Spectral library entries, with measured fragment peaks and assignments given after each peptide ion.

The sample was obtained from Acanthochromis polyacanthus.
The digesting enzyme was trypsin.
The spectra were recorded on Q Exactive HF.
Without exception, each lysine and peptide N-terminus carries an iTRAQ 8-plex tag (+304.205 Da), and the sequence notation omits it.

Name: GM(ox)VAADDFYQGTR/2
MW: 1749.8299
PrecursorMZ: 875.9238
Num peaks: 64
112.087 12 imm(R-NH3)
136.076 23 imm(Y)
139.086 19
141.102 19
143.100 34
145.110 39
147.107 27
149.116 19
158.092 18 y1-NH3
161.111 20
163.098 7
175.119 78 y1
201.183 100
203.183 18
205.191 35
219.194 54
221.193 12
223.201 17
241.175 6
259.094 8
259.139 8 y2-NH3
298.150 5
304.264 7
305.211 17 tag ion
316.163 12 y3-NH3
323.220 15
333.188 17 y3
345.203 18
362.232 73 b1
445.268 43 b2-CH4SO
461.245 6 y4
490.328 22
509.265 26 b2
516.341 12
544.341 25 b3-CH4SO
580.343 6 a3
608.332 8 b3
615.371 20 b4-CH4SO
624.308 5 y5
679.374 8 b4
714.846 5
771.378 90 y6
801.436 21 b6-CH4SO
843.925 40 parent-CH4SO++
844.409 27
867.427 13
886.403 51 y7
916.465 29 b7-CH4SO
980.461 6 b7
1001.425 7 y8
1002.436 8 y8 isotope
1072.472 24 y9
1073.460 7
1127.507 7
1143.506 38 y10
1226.581 5
1242.573 25 y11
1325.593 20
1382.635 87
1446.641 8
1447.637 14
1468.653 17
1538.723 7
1542.722 14
ID confidence: almost certain

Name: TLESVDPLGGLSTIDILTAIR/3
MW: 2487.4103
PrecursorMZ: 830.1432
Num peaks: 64
101.071 11
110.071 8
136.076 14
139.086 11
141.103 12
143.100 20
145.110 20
147.108 20
149.116 8
160.088 11
161.110 20
162.094 10
163.098 10
165.117 9
166.102 15
175.119 54 y1
183.149 36 internal PL-CO
185.092 8
187.089 8
187.144 8
191.108 10
201.123 8 internal LS
201.183 48
203.184 12
205.190 15
211.144 19 internal PL
212.103 15
219.194 35
223.200 12
228.134 8 internal LGG
255.086 17
257.092 19
259.093 17
268.165 18 internal PLG
288.202 8 y2
305.210 23 tag ion
323.219 9
325.187 22 internal PLGG
359.245 10 y3
406.258 17 b1
418.292 9
420.236 8
451.315 29
460.288 24 y4
519.342 15 b2
573.372 22 y5
619.403 9
648.385 27 b3
686.453 31 y6
717.409 14 b4-H2O
735.415 23 b4
801.485 48 y7
816.474 11 b5-H2O
834.488 17 b5
914.572 24 y8
931.500 11 b6-H2O
949.511 100 b6
1015.614 22 y9
1066.619 8
1102.645 41 y10
1159.642 9 b8
1216.679 7 b9
1273.698 26 b10
1329.779 20 y13
ID confidence: almost certain

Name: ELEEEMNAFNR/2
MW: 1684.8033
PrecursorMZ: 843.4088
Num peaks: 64
102.056 6 imm(E)
104.053 7 imm(M)
110.072 6
112.087 9 imm(R-NH3)
136.076 6
139.087 17
141.093 6
141.103 18
143.100 33
145.110 31
147.108 26
149.117 20
157.097 8
158.093 9 y1-NH3
160.088 8
161.111 28
163.098 10
165.117 10
166.101 7
175.119 49 y1
187.090 11
201.183 92
203.183 19
205.190 36
219.194 52
221.193 9
223.201 15
259.092 8
272.135 15 y2-NH3
289.162 9 y2
305.210 22 tag ion
404.280 14
406.256 10 a1
418.294 8
433.252 7
434.253 100 b1
436.235 6 y3
451.317 16
489.264 7
507.269 11 y4
519.345 9 a2
547.338 22 b2
621.306 8 y5
676.380 19 b3
752.350 22 y6
805.416 12 b4
813.446 9
828.519 7
834.407 6 parent-H2O++
881.392 22 y7
934.465 19 b5
1010.438 25 y8
1065.510 9 b6
1139.472 24 y9
1179.550 8 b7
1250.575 8 b8
1252.560 44 y10
1363.578 12
1364.584 15
1381.594 59
1467.617 14
1537.711 6
1541.699 11
1545.706 8
ID confidence: almost certain

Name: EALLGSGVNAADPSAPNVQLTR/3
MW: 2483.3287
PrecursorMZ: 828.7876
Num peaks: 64
101.071 7 imm(Q)
110.072 8
139.086 12
141.091 8
141.104 12
143.100 23
145.111 15
147.108 18
149.117 11
157.097 16 internal GV
158.093 12 y1-NH3
160.088 15
161.111 38
162.095 20
165.118 10
166.102 17
167.081 16 internal PS-H2O
175.119 25 y1
179.121 12
185.092 13 internal PS
186.087 15 internal NA
201.183 47
203.183 10
205.190 14
212.103 9 internal PN
219.194 41
223.201 12
238.118 16 internal PSA-H2O
256.128 8 internal PSA
276.167 8 y2
282.109 8
305.210 19 tag ion
323.220 10
362.234 8
365.203 10
372.151 7 internal NAAD
404.279 9
414.241 7 y7++
418.294 8
434.253 24 b1
451.317 21
457.765 8
491.276 15
505.291 29 b2
517.298 10
541.804 9 y10++
579.377 13
590.382 8 a3
608.843 17
618.375 54 b3
731.460 37 b4
788.500 13
875.521 10 b6
898.513 14 y8
914.521 8 b7-H2O
932.534 34 b7
985.548 15 y9
1031.601 15 b8
1082.596 100 y10
1165.453 11
1197.621 15 y11
1268.657 7 y12
1351.512 8
1402.748 10 b12
ID confidence: highly likely